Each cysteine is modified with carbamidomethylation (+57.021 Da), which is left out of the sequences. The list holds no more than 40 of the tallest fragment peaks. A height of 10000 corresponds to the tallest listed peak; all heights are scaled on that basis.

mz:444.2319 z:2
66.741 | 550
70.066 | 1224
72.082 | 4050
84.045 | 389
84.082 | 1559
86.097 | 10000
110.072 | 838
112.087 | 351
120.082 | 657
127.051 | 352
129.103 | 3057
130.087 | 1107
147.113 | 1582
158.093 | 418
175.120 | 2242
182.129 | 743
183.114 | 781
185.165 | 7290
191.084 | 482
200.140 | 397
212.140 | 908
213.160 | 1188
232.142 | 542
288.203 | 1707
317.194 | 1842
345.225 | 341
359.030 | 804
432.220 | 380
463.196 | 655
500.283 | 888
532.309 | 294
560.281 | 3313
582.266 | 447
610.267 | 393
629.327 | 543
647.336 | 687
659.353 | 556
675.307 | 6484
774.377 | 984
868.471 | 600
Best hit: LVDGADAAR, 0.99
PTMs: none; Intensity explained: 63%; Cleavages seen: 6 of 8; Protein: Dihydrolipoamide acetyltransferase component of pyruvate dehydrogenase complex (dlaT, A0ABY3Z7Y8); Position in protein: 581-589; Measured neutral mass: 886.449 Da; Order not fixed by the main ion series: G4-A5
Peak labels:
- immonium L/I, 86.097
- a_2, 185.165
- y_7, 675.307
- immonium V, 72.082
- y_6, 560.281
- y_1, 175.120
- y_3, 317.194
- b_2, 213.160
- y_8, 774.377
- y_1-NH3, 158.093
- y_4, 432.220
- immonium R-NH3, 112.087

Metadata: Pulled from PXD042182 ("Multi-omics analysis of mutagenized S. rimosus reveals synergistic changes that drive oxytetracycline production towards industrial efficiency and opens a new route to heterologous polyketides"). Species of origin: Streptomyces rimosus subsp. rimosus. Digestion protease: trypsin. MS/MS acquired on Q Exactive HF. Note that fragments of known charge are reported as if singly charged.